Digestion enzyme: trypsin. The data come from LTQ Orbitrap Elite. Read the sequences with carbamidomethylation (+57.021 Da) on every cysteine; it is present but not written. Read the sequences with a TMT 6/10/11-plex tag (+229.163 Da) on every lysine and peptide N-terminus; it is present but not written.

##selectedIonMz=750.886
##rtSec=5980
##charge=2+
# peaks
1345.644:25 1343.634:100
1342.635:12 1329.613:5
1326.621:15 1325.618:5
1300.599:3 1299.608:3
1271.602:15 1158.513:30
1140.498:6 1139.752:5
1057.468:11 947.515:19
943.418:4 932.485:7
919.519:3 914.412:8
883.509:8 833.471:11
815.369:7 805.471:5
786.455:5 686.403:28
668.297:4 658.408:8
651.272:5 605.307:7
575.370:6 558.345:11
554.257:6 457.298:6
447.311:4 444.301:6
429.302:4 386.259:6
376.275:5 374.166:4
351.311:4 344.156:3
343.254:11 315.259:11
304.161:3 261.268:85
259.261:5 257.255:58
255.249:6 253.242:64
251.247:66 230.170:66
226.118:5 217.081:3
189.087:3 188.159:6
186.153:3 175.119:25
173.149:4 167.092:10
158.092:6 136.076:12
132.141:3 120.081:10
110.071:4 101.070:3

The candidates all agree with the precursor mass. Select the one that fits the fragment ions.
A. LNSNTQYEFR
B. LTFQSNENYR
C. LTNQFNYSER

Choice C (LTNQFNYSER).

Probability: 0.99
Peak assignments:
  101.07 immonium Q
  120.08 immonium F
  136.08 immonium Y
  158.09 y1-NH3
  175.12 y1
  230.17 cleaved tag
  304.16 y2
  315.26 a1
  343.25 b1
  344.16 int(TNQ)
  374.17 y3-NH3
  444.30 b2
  554.26 y4
  558.35 b3
  651.27 y5-NH3
  658.41 a4
  668.30 y5
  686.40 b4
  805.47 a5
  815.37 y6
  833.47 b5
  919.52 a6
  943.42 y7
  947.52 b6
  1057.47 y8
  1140.50 y9-H2O
  1158.51 y9